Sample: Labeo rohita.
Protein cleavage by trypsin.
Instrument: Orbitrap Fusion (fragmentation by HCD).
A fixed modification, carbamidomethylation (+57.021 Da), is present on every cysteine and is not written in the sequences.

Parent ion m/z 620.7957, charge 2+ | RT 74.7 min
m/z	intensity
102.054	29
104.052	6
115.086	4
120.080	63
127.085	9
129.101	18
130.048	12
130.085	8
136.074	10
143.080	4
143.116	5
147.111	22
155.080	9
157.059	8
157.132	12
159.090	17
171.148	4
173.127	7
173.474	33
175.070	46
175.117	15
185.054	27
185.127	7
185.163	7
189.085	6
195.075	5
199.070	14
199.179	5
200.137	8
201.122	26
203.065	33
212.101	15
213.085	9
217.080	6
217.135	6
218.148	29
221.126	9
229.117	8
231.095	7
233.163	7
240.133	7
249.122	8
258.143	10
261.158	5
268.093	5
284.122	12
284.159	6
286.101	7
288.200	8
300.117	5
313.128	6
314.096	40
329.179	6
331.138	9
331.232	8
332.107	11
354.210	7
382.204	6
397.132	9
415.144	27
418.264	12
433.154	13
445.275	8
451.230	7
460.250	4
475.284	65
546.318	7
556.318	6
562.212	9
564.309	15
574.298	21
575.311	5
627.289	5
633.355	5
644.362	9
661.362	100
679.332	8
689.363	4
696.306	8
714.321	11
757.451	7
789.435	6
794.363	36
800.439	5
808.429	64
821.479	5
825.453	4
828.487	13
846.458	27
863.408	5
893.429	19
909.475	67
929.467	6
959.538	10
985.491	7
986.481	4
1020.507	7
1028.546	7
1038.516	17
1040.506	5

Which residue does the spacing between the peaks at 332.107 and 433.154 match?
They sit 101.047 apart, and that matches threonine (T) (residue mass 101.048).

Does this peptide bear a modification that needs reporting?
No, nothing to report.

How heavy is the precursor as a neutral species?
1239.577 Da, from (m/z − 1.00728) × 2.

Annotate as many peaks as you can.
y_1 = 147.111; y_2 = 218.148; y_3 = 331.232; y_4 = 418.264; y_5 = 475.284; y_6 = 661.362; y_7 = 808.429; y_8 = 909.475; y_9 = 1038.516; b_2 = 203.065; b_3 = 332.107; b_4 = 433.154; y_1-H2O = 129.101; y_1-NH3 = 130.085; y_2-H2O = 200.137; y_2-NH3 = 201.122; y_9-H2O = 1020.507; b_2-H2O = 185.054; b_3-H2O = 314.096; b_4-H2O = 415.144; b_5-H2O = 562.212; a_2 = 175.070; IA-CO internal = 157.132; IA internal = 185.127; SE-CO internal = 189.085; SE-H2O internal = 199.070; ET-H2O internal = 213.085; SE internal = 217.080; TF-CO internal = 221.126; ET internal = 231.095; GSI-H2O internal = 240.133; TF internal = 249.122; GSI internal = 258.143; WGS-H2O internal = 313.128; GSIA internal = 329.179; WGS internal = 331.138; immonium E = 102.054; immonium F = 120.080; immonium W = 159.090

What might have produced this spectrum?
1) DSETFWGSIAK: 99%

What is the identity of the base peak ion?
It is y_6 at m/z 661.362: the last 6 residues (WGSIAK), charge 1+.

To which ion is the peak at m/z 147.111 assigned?
Peak m/z 147.111 -> y_1: the last residue (K), charge 1+.

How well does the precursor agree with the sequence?
Using the theoretical m/z of 620.7959, one obtains an error of -0.3 ppm.

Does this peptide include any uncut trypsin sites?
Zero.